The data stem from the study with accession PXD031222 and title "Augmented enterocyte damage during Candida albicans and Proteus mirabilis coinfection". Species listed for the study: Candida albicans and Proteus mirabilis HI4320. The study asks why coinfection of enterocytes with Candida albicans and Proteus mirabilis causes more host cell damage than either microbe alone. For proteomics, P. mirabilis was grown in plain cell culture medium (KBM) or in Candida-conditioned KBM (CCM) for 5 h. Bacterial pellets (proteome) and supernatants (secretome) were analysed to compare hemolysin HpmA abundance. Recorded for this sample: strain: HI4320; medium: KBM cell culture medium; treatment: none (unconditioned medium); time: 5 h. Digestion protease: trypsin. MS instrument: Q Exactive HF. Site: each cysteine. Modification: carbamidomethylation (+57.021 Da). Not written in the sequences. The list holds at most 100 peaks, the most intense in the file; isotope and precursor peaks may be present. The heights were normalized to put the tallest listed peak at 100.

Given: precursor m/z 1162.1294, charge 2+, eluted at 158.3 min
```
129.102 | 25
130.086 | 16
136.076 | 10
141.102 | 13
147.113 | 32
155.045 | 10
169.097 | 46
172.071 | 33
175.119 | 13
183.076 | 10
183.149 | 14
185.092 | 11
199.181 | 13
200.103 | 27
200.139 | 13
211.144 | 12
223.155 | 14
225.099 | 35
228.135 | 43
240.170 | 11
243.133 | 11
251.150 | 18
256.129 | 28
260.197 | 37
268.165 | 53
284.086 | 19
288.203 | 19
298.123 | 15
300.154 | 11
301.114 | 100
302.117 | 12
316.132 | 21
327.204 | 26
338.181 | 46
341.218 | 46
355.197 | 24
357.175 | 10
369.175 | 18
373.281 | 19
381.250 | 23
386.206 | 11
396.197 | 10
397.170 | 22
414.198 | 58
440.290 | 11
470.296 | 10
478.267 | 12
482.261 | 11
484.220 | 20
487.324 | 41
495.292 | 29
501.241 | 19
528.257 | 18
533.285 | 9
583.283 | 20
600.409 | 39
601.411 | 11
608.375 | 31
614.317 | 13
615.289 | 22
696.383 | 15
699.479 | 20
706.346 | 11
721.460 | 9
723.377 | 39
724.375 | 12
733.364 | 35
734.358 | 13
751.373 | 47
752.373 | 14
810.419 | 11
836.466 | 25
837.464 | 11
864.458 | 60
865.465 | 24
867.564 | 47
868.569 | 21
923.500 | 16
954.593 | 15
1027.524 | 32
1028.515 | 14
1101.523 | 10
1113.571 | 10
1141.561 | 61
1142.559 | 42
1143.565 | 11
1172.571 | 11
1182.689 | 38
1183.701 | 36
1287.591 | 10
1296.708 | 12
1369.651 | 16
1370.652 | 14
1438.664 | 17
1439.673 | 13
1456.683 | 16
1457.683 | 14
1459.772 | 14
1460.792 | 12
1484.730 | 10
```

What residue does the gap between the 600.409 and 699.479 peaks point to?
Delta = 99.070; match: valine (V) (residue mass 99.068).

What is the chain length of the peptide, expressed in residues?
Number of residues: 21.

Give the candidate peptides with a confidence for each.
GNELISHLYNPMSPAVLNLIK, 99%

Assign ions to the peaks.
129.102	y1-H2O
130.086	y1-NH3
136.076	Imm-Y
141.102	internal PA-CO
147.113	y1
155.045	b2-NH3
169.097	internal PA
172.071	b2
185.092	internal SP
200.139	internal LN-CO
223.155	internal HL-CO
225.099	internal SH
228.135	internal LN
243.133	internal EL
251.150	internal HL
256.129	internal SPA
260.197	y2
268.165	internal PAV
284.086	b3-NH3
298.123	internal PMS-H2O
301.114	b3
302.117	b3 isotope
316.132	internal PMS
327.204	internal VLN
338.181	internal ISH
341.218	internal LNL
355.197	internal SPAV
357.175	internal NEL
373.281	y3
381.250	internal PAVL
386.206	a4
397.170	b4-NH3
414.198	b4
440.290	internal VLNL
470.296	y4-NH3
484.220	internal PMSPA
487.324	y4
495.292	internal PAVLN
501.241	internal SHLY
528.257	internal HLYN
600.409	y5
601.411	y5 isotope
608.375	internal PAVLNL
614.317	b6
699.479	y6
723.377	a7
724.375	a7 isotope
733.364	b7-H2O
751.373	b7
752.373	b7 isotope
836.466	a8
837.464	a8 isotope
864.458	b8
865.465	b8 isotope
867.564	y8
868.569	y8 isotope
954.593	y9
1027.524	b9
1113.571	a10
1141.561	b10
1142.559	b10 isotope
1143.565	b10 2nd isotope
1182.689	y11
1183.701	y11 isotope
1369.651	b12
1370.652	b12 isotope
1438.664	b13-H2O
1439.673	b13-H2O isotope
1456.683	b13
1457.683	b13 isotope

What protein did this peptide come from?
Phosphoenolpyruvate-protein phosphotransferase (ptsI, B4EZR7, Proteus mirabilis), residues 466 to 486.